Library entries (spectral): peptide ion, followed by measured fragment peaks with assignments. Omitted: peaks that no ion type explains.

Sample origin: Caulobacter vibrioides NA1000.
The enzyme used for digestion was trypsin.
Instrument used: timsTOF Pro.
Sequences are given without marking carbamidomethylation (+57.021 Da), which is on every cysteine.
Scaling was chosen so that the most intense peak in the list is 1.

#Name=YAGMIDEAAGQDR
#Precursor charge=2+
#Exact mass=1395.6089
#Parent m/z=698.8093
# m/z I annotation
292.132 0.179 b3
395.175 0.048 a4
423.166 0.110 b4
475.226 0.246 y4
536.250 0.091 b5
546.260 0.218 y5
553.247 0.051 y10 2+
581.759 0.040 y11 2+
599.289 0.034 y6-H2O
633.264 0.029 b6-H2O
651.276 0.062 b6
746.343 0.134 y7
752.324 0.085 a7
762.311 0.034 b7-H2O
780.323 0.039 b7
851.360 0.045 b8
861.366 0.548 y8
922.412 0.051 b9
974.454 0.253 y9
1105.492 0.068 y10
1162.520 0.307 y11
1233.542 0.047 y12
1396.614 1.000 p
How sure: 0.99

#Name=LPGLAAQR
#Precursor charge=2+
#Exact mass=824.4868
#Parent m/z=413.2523
# m/z I annotation
240.171 0.018 a3
242.152 0.017 internal GLA
268.168 0.052 b3
286.154 0.041 y2-NH3
303.172 0.015 y2
357.190 0.038 y3-NH3
374.215 0.047 y3
428.227 0.015 y4-NH3
445.251 0.289 y4
558.336 0.159 y5
615.355 1.000 y6
695.387 0.017 y7-NH3
712.409 0.445 y7
How sure: 0.99

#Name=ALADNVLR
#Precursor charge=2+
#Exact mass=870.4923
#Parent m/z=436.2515
# m/z I annotation
288.198 0.038 y2
301.112 0.042 internal ADN
400.180 0.069 internal ADNV
501.316 0.214 y4
599.308 0.037 y5-NH3
616.341 0.339 y5
670.350 0.178 y6-NH3
687.378 1.000 y6
783.444 0.026 y7-NH3
800.471 0.020 y7
How sure: 0.98

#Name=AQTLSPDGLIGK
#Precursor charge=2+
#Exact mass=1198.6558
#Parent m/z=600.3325
# m/z I annotation
283.139 0.152 b3-H2O
301.146 0.179 b3
302.169 0.077 internal TLS
317.216 0.160 y3
396.224 0.107 b4-H2O
441.254 0.071 y9-H2O 2+
491.777 0.152 y10-H2O 2+
496.273 0.111 internal PDGLI
501.267 0.083 b5
555.814 0.117 y11-H2O 2+
564.816 0.188 y11 2+
591.324 0.413 p-H2O 2+
602.343 0.115 y6
699.403 1.000 y7
786.430 0.761 y8
899.515 0.317 y9
1000.567 0.516 y10
How sure: 0.99

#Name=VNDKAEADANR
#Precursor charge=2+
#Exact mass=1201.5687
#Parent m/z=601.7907
# m/z I annotation
214.120 0.039 b2
437.729 0.053 y8 2+
458.195 0.031 y4-NH3
528.274 0.023 b5
552.256 0.120 y10 2+
657.313 0.064 b6
675.306 0.061 y6
746.339 0.202 y7
857.410 0.016 y8-NH3
989.452 0.046 y9
1202.573 1.000 p
How sure: 0.99